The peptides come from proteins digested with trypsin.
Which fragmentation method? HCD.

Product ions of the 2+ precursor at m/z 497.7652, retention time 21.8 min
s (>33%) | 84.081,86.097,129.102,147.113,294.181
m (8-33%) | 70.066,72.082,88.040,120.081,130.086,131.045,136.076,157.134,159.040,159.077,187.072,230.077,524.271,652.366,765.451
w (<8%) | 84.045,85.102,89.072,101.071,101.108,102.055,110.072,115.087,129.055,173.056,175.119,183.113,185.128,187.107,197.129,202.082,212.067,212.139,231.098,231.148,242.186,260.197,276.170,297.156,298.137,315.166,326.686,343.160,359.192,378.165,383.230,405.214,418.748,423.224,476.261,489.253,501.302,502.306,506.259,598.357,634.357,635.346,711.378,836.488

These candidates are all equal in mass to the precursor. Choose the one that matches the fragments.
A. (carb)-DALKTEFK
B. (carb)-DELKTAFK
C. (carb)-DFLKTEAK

A, sequence (carb)-DALKTEFK. Ion types: b and y; matched: 13 for A, 5 for B and 4 for C.

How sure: confident, 99%
Peaks accounted for:
y1-H2O 129.102
L/I immonium 86.097
K-NH3 immonium 84.081
y1 147.113
y2 294.181
b2 230.077
y1-NH3 130.086
F immonium 120.081
y5 652.366
y4 524.271
b1 159.040
a1 131.045
int(AL-CO) 157.134
D immonium 88.040
y6 765.451
int(TE) 231.098
y4-H2O 506.259
y2-H2O 276.170
y7^2 418.748
int(LK) 242.186
y3-H2O 405.214
a2 202.082
b3 343.160
a3 315.166
y5-H2O 634.357
E-H2O immonium 84.045
int(KTE) 359.192
E immonium 102.055
y6^2 383.230
y3 423.224
int(TEF) 378.165
K immonium 101.108
y5^2 326.686
int(AL) 185.128
prec-NH3^2 489.253
y7 836.488
y5-NH3 635.346
b2-H2O 212.067